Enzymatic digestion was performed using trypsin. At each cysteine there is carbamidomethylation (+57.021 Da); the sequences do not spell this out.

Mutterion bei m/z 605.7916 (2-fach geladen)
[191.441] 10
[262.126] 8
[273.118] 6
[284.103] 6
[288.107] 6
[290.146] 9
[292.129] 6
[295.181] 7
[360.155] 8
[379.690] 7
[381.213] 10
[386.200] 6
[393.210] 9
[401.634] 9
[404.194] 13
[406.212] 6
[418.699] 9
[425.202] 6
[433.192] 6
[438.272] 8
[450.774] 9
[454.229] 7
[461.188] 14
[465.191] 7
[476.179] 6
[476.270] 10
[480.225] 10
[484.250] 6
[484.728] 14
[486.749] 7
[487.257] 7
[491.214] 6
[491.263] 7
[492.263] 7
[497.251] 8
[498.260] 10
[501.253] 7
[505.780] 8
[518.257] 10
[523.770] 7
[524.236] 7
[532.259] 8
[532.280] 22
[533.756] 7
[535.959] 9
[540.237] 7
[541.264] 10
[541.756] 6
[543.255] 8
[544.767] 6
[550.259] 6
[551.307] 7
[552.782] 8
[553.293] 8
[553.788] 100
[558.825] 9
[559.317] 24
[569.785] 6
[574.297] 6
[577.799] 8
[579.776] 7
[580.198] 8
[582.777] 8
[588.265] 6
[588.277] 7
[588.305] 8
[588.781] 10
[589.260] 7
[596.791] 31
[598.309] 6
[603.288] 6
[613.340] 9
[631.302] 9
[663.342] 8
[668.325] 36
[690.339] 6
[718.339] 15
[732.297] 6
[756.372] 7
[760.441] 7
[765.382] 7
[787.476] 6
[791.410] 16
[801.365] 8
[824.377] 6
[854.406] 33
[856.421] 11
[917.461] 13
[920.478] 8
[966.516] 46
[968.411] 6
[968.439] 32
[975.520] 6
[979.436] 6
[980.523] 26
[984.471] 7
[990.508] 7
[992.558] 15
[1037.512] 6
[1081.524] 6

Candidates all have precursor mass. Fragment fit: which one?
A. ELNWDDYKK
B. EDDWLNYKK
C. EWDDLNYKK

A fits best.

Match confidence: 0.99
What each peak is: {"y_5": 668.33, "y_6": 854.41, "y_7": 968.44, "precursor-H2O 2+": 596.79, "y_7 2+": 484.73, "y_8 2+": 541.26, "y_6-H2O 2+": 418.70, "y_8-H2O 2+": 532.26, "y_4": 553.29, "b_4": 543.26, "y_3": 438.27, "y_8": 1081.52}